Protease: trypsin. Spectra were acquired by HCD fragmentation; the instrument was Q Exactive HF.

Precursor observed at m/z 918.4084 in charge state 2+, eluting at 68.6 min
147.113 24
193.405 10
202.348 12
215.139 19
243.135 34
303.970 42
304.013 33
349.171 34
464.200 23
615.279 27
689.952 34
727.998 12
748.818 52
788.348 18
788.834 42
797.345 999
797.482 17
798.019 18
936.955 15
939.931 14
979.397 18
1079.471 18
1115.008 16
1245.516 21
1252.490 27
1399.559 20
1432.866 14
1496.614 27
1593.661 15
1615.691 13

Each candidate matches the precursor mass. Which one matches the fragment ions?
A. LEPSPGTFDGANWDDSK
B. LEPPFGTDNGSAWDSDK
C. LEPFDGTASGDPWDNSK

The peptide is LEPPFGTDNGSAWDSDK (B). How many b and y ions does each candidate match? 8 for A, 11 for B and 6 for C.

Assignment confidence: 99%
Fragment ions: y1 (147.113); a2 (215.139); b2 (243.135); y3 (349.171); y4 (464.200); int. PPFGTD (615.279); y14^2+ (748.818); y15-H2O^2+ (788.348); y15-NH3^2+ (788.834); y15^2+ (797.345); y9 (979.397); y12 (1252.490); y13 (1399.559); y14 (1496.614); y15 (1593.661)